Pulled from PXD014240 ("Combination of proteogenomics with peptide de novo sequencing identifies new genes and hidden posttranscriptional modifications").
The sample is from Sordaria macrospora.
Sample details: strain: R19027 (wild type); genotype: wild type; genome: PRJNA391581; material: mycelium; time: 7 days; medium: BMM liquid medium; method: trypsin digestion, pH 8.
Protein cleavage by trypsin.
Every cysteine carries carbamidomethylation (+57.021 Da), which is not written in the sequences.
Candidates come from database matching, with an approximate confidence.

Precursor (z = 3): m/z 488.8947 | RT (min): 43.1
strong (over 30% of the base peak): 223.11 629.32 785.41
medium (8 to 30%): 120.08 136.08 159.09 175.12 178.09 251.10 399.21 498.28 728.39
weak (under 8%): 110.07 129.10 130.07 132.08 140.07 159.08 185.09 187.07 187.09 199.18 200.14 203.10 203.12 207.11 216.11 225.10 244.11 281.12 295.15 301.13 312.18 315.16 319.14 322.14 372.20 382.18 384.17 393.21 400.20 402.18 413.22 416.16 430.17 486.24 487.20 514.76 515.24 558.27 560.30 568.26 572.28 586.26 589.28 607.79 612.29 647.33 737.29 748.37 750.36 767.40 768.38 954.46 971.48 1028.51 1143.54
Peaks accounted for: 175.12 y1, 312.18 y2, 399.21 y3, 498.28 y4, 629.32 y5, 315.16 y5++, 728.39 y6, 785.41 y7, 393.21 y7++, 971.48 y8, 486.24 y8++, 1028.51 y9, 514.76 y9++, 1143.54 y10, 572.28 y10++, 607.79 y11++, 251.10 b2, 322.14 b3, 737.29 b7, 295.15 y2-NH3, 382.18 y3-NH3, 612.29 y5-NH3, 767.40 y7-H2O, 768.38 y7-NH3, 954.46 y8-NH3, 223.11 a2, 159.08 internal-AD-CO, 187.07 internal-AD, 225.10 internal-SH, 301.13 internal-GWG, 416.16 internal-DGWG, 430.17 internal-ADGW, 110.07 Imm-H, 136.08 Imm-Y, 159.09 Imm-W
Candidate sequences:
  SYADGWGVMVSHR (confidence 0.99)
PTMs: none
Molecular formula: C64H93N19O19S
Monoisotopic mass: 1463.6616 Da
Error: +0.5 ppm
Matched intensity: 79%
Cleavages seen: 11 of 12
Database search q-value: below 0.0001
Source protein: Enolase (SMACR_00379, A0A8S8ZQ61)
Location: 364-376
Taxon: Sordaria macrospora
Peptide ends: one end was not made by the enzyme
Residues the ladder does not order: S1-Y2